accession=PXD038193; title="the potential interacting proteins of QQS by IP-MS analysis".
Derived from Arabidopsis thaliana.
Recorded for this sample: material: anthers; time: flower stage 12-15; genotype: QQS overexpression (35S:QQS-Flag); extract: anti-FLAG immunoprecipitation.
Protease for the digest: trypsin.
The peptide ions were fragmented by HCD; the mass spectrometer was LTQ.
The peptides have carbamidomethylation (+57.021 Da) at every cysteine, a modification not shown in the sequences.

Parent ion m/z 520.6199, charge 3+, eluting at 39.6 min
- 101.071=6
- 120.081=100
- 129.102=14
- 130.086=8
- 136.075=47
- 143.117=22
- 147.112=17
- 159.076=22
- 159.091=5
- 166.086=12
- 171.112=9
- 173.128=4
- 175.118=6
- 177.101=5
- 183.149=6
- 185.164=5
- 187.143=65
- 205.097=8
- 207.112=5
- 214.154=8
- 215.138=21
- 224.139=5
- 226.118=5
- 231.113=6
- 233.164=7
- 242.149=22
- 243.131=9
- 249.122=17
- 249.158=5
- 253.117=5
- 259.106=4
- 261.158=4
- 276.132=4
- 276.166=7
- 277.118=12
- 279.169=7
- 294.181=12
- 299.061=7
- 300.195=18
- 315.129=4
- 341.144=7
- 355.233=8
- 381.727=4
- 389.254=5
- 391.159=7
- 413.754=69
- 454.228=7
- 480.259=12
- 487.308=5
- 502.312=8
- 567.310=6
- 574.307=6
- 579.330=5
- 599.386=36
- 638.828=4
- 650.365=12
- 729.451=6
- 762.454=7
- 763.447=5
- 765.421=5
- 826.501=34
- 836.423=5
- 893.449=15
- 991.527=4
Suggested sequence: AVLEGVEFLDKPSR - good, 90%
Modified residues: none | Elemental formula: C70H114N18O22 | Monoisotopic mass: 1558.8355 Da | Intensity explained: 18% | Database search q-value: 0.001 | Neutral mass: 1558.838 Da | Order not fixed by the main ion series: A1-V2, G5-S13
Assigned peaks:
120.081  imm F
143.117  a2
171.112  b2
574.307  y10^2
175.118  y1
638.828  y11^2